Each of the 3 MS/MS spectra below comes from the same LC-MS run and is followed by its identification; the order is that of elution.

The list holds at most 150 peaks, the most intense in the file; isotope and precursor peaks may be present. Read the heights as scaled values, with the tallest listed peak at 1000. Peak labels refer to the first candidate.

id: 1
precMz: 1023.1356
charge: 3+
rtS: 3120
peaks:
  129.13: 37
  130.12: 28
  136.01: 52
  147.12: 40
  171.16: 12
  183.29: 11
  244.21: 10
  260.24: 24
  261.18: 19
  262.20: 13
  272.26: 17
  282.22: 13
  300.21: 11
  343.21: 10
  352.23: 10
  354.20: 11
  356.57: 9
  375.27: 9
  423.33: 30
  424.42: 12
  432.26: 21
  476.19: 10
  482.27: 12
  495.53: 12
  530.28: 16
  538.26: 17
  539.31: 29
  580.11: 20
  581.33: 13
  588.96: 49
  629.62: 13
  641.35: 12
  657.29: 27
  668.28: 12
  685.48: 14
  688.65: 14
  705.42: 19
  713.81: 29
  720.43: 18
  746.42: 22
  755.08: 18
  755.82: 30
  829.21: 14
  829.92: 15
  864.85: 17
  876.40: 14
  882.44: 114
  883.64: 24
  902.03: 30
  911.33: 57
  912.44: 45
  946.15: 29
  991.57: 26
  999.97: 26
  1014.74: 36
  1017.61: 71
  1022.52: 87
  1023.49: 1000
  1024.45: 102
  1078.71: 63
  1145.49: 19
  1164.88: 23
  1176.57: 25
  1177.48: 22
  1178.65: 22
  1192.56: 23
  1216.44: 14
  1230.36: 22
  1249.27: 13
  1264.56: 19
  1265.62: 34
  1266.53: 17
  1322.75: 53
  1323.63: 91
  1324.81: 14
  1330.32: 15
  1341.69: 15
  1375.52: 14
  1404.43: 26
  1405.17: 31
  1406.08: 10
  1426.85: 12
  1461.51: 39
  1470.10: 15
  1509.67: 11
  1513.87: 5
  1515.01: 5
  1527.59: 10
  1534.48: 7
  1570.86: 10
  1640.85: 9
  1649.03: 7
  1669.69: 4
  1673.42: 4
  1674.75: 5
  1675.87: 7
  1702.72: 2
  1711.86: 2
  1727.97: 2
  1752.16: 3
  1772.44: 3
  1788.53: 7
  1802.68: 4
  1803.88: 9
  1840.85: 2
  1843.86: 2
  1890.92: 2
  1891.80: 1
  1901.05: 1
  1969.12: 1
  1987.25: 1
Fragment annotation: y1-H2O 129.13, Imm-Y 136.01, y1 147.12, y2 260.24, y5²⁺ 343.21, y3 423.33, y3 iso1 424.42, y4 538.26, b9²⁺ 539.31, b10²⁺ 588.96, b5 641.35, y5-NH3 668.28, y5 685.48, b12²⁺ 713.81, y14²⁺ 864.85, b22³⁺ 882.44, b15²⁺ 902.03, y7 911.33, y15²⁺ 946.15, b18²⁺ 1078.71, b10 1176.57, y10 1264.56, b22²⁺ 1322.75, y11-NH3 1375.52, b23²⁺ 1404.43, b13-H2O 1509.67, b13 1527.59, y13 1640.85, b14 1674.75, y14 1727.97, b15 1802.68, y15 1890.92, y15 iso1 1891.80
Interpretation: SPYHRGEYSVYSTFQSHEPEFDYLK picked at isotope +1 (confidence 0.98)
Calculated monoisotopic mass: 3065.3832 Da | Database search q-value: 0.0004 | Residues whose order the peaks leave open: S1-R5, G6-S9, S16-E18, P19-E20

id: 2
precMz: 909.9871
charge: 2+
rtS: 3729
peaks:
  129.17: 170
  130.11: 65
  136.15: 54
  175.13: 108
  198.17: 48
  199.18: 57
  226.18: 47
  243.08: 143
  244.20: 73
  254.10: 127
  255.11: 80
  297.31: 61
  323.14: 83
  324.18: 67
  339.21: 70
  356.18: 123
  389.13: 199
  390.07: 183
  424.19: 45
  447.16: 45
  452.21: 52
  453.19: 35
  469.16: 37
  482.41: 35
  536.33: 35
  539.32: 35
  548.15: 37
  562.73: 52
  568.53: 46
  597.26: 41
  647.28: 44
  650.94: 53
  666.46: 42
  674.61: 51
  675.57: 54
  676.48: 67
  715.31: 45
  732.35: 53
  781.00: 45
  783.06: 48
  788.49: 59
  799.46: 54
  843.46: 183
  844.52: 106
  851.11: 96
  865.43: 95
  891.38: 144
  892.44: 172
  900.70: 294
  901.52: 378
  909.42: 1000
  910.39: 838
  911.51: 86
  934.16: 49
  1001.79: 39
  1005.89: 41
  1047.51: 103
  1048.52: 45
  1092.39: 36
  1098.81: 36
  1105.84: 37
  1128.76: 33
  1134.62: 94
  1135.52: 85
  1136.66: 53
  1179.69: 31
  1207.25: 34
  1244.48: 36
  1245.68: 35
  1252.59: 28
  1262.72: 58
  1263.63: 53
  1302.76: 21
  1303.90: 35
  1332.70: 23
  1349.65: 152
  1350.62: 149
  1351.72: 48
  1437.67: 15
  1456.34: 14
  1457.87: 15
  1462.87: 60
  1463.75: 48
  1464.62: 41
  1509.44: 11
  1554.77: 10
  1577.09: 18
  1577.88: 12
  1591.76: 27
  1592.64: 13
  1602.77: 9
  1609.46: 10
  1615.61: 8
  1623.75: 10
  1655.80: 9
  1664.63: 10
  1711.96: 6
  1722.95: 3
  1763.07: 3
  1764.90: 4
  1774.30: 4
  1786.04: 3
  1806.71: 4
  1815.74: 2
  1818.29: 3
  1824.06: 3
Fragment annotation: Imm-Y 136.15, y1 175.13, b2 243.08, b3-NH3 339.21, b3 356.18, b4-NH3 452.21, b4 469.16, b5-NH3 539.32, y11²⁺ 675.57, y5 676.48, y12²⁺ 732.35, y13²⁺ 788.49, b8-NH3 891.38, precursor-H2O²⁺ 900.70, y8 1047.51, y8 iso1 1048.52, y9 1134.62, y9 iso1 1135.52, b11-H2O 1252.59, y10 1262.72, y10 iso1 1263.63, y11-NH3 1332.70, y11 1349.65, y11 iso1 1350.62, y12 1462.87, y12 iso1 1463.75
Interpretation: QNLLSQSHAYQLFLR picked at isotope +1 (confidence 0.99)
Calculated monoisotopic mass: 1816.9584 Da | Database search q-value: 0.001 | Residues whose order the peaks leave open: Q1-N2, H8-Y10, Q11-L14

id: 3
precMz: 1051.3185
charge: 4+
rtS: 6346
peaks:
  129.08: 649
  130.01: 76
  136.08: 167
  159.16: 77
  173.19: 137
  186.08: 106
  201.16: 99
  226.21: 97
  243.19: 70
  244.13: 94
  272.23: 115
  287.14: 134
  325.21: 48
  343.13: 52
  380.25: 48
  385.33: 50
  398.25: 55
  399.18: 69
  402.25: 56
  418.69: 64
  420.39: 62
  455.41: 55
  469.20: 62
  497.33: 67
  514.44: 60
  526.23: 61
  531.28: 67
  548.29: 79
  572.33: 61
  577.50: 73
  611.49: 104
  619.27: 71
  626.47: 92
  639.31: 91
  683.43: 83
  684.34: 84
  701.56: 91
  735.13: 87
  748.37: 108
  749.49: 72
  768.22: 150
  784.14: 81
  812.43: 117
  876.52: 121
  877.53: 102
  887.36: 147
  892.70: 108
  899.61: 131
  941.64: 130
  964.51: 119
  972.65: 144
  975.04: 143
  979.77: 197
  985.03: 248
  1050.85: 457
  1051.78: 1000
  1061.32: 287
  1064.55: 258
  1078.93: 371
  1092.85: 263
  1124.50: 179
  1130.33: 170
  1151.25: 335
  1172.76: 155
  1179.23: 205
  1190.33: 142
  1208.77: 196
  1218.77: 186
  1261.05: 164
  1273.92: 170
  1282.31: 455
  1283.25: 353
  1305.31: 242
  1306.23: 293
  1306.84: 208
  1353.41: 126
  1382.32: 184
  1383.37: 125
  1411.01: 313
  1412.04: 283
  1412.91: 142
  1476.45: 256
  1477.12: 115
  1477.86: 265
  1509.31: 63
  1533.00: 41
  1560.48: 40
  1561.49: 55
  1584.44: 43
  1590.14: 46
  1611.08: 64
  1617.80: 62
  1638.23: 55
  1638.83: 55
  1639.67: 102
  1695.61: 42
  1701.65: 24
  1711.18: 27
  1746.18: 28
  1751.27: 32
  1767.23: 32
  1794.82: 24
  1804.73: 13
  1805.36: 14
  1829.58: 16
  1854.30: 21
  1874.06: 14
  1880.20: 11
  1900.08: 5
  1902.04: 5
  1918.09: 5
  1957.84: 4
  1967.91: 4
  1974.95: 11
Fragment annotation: Imm-Y 136.08, b2 159.16, y2 272.23, b3 287.14, y3 385.33, b5 497.33, y4 548.29, b7 683.43, y6 748.37, b8 812.43, y7 876.52, b19-H2O²⁺ 941.64, b10-H2O 964.51, y9 1078.93, y30³⁺ 1092.85, y31³⁺ 1130.33, y20²⁺ 1151.25, y21²⁺ 1208.77, y22²⁺ 1282.31, y36³⁺ 1305.31, y24²⁺ 1382.32, y25²⁺ 1411.01, y26²⁺ 1476.45, y27²⁺ 1533.00, y28²⁺ 1561.49, y30²⁺ 1638.23, b19 1900.08
Interpretation: TGKPLSVELGPGIMGSIFDGIQRPLKDISDTTQSIYIPR picked at isotope +2 (confidence 0.99)
Calculated monoisotopic mass: 4199.2300 Da | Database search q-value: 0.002 | Protein: V-type proton ATPase catalytic subunit A (atp6v1a.L, Q4KLX0) | Species: Xenopus laevis | Residues whose order the peaks leave open: T1-G2, P4-L5, S6-V7, G10-P11, S16-I17, G20-D30, S34-I35, P38-R39

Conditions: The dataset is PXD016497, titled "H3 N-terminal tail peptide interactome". Sample source (organism): Xenopus laevis. The protein sample was treated with trypsin for digestion. MS2 spectra: HCD, acquired on Orbitrap Fusion. Fragment masses are of low resolution, good to about 0.5 m/z.